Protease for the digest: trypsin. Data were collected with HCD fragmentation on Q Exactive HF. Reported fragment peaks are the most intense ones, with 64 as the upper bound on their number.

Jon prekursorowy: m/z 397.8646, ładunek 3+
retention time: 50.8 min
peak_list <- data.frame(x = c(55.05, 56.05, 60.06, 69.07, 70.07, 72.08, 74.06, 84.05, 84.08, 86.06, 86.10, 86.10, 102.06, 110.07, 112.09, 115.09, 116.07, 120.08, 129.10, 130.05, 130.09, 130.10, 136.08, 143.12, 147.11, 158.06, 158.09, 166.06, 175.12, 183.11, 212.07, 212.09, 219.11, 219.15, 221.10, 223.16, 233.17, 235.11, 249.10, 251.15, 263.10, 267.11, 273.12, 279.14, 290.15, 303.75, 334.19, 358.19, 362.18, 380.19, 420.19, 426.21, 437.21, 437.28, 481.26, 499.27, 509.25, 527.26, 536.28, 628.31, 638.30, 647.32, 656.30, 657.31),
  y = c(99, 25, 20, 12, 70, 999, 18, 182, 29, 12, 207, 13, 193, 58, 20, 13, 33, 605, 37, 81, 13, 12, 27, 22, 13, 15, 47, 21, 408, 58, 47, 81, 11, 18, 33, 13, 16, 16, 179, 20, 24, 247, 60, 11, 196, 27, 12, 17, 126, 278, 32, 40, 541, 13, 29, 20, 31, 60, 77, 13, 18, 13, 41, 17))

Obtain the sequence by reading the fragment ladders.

At charge 3+, a precursor m/z of 397.8646 gives a neutral mass of 1190.572 Da.

Stepping through the y ions from the C-terminus, beginning from water plus a proton (19.018):
y1 175.12: +156.10 = R
y2 290.15: +115.03 = D
y3 437.21: +147.06 = F
y4 536.28: +99.07 = V
From the end of the y ladder to the whole peptide (MH+): 655.30 = an unresolved gap

b series, N-terminal residue first, counted from a proton (1.007):
b2 267.11: +266.10 = a gap (could be E + H, in either order)
b3 380.19: +113.08 = L/I
b4 527.26: +147.07 = F
b5 656.30: +129.04 = E

Sequence with mass gaps: [266.10]LFEVFDR. L stands for leucine or isoleucine, which have the same mass.

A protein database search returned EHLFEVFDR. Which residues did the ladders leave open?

EH accounts for the 266.10 gap (calc. 266.102).
Peptide mass: 1190.572 Da (calculated).

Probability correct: 99%
Peak labels: 72.08 = imm(V) | 84.05 = imm(E-H2O) | 86.10 = imm(L/I) | 102.06 = a1 | 110.07 = imm(H) | 112.09 = imm(R-NH3) | 120.08 = imm(F) | 158.09 = y1-NH3 | 175.12 = y1 | 219.11 = y3 2+ | 223.16 = int. HL-CO | 235.11 = int. FD-CO | 249.10 = b2-H2O | 251.15 = int. HL | 263.10 = int. FD | 267.11 = b2 | 273.12 = y2-NH3 | 290.15 = y2 | 362.18 = b3-H2O | 380.19 = b3 | 420.19 = y3-NH3 | 437.21 = y3 | 499.27 = a4 | 509.25 = b4-H2O | 527.26 = b4 | 536.28 = y4 | 628.31 = a5 | 638.30 = b5-H2O | 647.32 = y5-H2O | 656.30 = b5